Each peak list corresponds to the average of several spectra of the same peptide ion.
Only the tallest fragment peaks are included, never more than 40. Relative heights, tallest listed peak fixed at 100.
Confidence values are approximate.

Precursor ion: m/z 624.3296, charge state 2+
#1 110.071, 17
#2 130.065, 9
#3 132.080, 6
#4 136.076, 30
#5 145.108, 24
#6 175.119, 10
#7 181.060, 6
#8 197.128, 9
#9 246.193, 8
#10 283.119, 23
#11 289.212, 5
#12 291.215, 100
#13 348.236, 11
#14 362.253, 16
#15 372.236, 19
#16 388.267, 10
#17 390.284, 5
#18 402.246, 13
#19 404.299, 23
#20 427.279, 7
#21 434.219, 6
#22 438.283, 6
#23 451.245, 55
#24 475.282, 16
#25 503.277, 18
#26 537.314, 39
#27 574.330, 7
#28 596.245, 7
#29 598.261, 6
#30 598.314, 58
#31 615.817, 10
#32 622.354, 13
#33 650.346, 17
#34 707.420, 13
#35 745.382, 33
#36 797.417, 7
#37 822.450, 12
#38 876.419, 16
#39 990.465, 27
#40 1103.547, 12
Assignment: [iTRAQ4plex]-INMFFC[Carbamidomethyl]K[iTRAQ4plex]
Estimated confidence: 99%
Modified residues: an iTRAQ 4-plex tag on the N-terminus, carbamidomethylation on C6 and an iTRAQ 4-plex tag on K7 | Matched intensity: 58% | Residues whose order the peaks leave open: none
Fragment assignments: {"145.108": "tag ion", "291.215": "y1", "372.236": "b2", "434.219": "y2-NH3", "451.245": "y2", "475.282": "a3", "503.277": "b3", "598.314": "y3", "615.817": "parent-NH3++", "622.354": "a4", "650.346": "b4", "745.382": "y4", "797.417": "b5", "876.419": "y5", "990.465": "y6"}

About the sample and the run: Material from Plasmodium falciparum was analysed. For these spectra the fragmentation method was HCD.